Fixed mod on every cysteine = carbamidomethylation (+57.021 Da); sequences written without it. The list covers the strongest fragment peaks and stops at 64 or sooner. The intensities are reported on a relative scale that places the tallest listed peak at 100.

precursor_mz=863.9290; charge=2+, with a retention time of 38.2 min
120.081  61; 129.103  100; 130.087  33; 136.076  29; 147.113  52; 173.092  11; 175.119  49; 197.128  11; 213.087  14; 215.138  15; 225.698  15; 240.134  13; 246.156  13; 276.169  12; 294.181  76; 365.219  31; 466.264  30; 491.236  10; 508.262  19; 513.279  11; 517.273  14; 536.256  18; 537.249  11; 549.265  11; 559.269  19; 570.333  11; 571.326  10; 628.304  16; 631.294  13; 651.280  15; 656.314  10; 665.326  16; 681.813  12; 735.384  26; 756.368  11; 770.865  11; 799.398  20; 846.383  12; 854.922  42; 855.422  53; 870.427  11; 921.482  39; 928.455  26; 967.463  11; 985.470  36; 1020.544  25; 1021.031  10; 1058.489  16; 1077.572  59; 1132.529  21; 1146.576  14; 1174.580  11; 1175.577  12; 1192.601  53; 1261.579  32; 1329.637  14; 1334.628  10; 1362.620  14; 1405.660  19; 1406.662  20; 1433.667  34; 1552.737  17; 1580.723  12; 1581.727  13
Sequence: ELNRDQTAGFETAFK
Conf.: 99%
Modified residues: none
Chemical formula: C75H115N21O26
Intensity explained: 56%
Bond coverage: 11 of 14
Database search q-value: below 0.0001
Observed mass: 1725.843 Da
Residues the ladder does not order: E1-R4
Marked peaks: imm(F) at 120.081; y1-H2O at 129.103; y1-NH3 at 130.087; y1 at 147.113; internal TA at 173.092; a2 at 215.138; y2-H2O at 276.169; y2 at 294.181; y3 at 365.219; y4 at 466.264; b4 at 513.279; b5 at 628.304; b11(2+) at 631.294; b12(2+) at 681.813; b6 at 756.368; y7 at 799.398; precursor-H2O(2+) at 854.922; precursor-NH3(2+) at 855.422; y8 at 870.427; b8 at 928.455; b9-H2O at 967.463; b9 at 985.470; b10 at 1132.529; b11 at 1261.579; a12 at 1334.628; b12 at 1362.620; b13 at 1433.667; a14 at 1552.737; b14 at 1580.723; b14 M+1 at 1581.727

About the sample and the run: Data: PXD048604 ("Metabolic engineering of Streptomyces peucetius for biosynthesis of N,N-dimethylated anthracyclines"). Sample species: Streptomyces peucetius subsp. caesius. Protease used: trypsin. Note that the data were acquired on Q Exactive HF with HCD fragmentation.